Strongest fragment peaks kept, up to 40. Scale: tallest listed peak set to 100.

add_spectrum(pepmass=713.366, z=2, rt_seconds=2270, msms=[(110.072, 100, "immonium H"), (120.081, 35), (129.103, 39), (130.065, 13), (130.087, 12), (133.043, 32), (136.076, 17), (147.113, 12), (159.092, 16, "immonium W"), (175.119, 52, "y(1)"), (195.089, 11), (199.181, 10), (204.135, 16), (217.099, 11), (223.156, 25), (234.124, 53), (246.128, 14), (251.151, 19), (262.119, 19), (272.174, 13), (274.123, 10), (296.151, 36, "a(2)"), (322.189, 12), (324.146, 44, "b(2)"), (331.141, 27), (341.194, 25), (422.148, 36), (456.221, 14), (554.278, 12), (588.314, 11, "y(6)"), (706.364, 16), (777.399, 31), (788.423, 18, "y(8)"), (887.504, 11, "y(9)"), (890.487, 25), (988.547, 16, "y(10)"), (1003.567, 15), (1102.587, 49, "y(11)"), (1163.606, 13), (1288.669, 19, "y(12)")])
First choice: HWNTVTVGGLADR, 98%
Formula: C62H96N20O19; Theoretical neutral mass: 1424.7161 Da; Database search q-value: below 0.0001; Measured neutral mass: 1424.717 Da; Order taken from the database: T6-V7, G8-D12
Further peaks fit a co-eluting peptide: NFC[+57.0215]IIAHIDHGK (2+), giving 147.11 (y(1)); 204.14 (y(2)); 262.12 (b(2)); 341.19 (y(3)); 422.15 (b(3)); 456.22 (y(4)); 706.36 (y(6)); 777.40 (y(7)); 890.49 (y(8)); 1003.57 (y(9)); 1163.61 (y(10))

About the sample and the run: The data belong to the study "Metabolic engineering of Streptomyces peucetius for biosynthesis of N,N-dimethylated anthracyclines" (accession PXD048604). The sample was sourced from Streptomyces peucetius subsp. caesius. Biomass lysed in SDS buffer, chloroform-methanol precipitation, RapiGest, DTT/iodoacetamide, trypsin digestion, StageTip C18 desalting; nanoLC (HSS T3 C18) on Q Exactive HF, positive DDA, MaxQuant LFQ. The protease here was trypsin. Fragment spectra were generated by HCD and measured on Q Exactive HF.